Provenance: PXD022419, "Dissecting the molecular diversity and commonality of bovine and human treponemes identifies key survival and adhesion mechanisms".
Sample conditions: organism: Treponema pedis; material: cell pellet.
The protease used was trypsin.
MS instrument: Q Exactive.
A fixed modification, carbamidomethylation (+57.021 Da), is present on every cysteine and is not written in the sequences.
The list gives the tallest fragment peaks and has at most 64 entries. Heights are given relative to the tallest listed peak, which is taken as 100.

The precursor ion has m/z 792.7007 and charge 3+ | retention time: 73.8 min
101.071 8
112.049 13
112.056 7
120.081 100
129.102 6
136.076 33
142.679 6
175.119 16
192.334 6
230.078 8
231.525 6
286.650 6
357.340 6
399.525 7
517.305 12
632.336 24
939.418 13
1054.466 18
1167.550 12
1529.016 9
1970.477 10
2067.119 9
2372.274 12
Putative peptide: EYADINDGIFALDFCDTAGIR (confidence 90%)
Modifications: only the fixed ones | Formula: C104H154N26O36S | Intensity explained: 68% | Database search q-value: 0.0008 | Protein match: Methyl-accepting chemotaxis protein (TPE_1170, S5ZU28) | Residues: 77-97 | Measured neutral mass: 2375.080 Da | Residues the ladder does not order: E1-A11, F14-C15, T17-I20
Peak identities: y1 at 175.119, y5 at 517.305, y6 at 632.336, y8 at 939.418, y9 at 1054.466, y10 at 1167.550, int(ND) at 230.078, imm(F) at 120.081, imm(Y) at 136.076